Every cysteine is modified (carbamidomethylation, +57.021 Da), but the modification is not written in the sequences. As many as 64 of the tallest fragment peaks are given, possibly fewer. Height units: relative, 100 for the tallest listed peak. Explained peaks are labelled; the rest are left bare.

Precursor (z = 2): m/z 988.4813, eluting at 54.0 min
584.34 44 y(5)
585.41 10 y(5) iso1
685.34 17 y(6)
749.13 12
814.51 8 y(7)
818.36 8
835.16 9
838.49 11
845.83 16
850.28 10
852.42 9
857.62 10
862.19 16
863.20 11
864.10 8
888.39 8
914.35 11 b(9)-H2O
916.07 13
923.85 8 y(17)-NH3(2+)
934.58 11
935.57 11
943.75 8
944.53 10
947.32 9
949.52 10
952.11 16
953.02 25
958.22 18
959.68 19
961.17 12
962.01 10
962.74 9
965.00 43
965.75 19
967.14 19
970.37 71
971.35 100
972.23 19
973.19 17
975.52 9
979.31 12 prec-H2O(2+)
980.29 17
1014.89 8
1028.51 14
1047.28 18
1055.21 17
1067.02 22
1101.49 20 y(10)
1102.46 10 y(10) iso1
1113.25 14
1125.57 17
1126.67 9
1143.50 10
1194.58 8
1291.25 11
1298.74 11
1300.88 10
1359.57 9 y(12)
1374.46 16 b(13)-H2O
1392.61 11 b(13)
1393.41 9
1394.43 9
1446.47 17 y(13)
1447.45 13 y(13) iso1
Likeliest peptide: LMATISEEGDDETPLQVK - 90%
Calculated monoisotopic mass: 1974.9456 Da
Mass error: +1.2 ppm
Explained intensity: 20%
Bond coverage: 6 of 17
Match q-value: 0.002
Measured neutral mass: 1974.948 Da
Order not fixed by the main ion series: L1-I5, G9-D11, P14-K18

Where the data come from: Digestion protease: trypsin. How were the ions fragmented? By CID. Fragment tolerance: 0.5 m/z.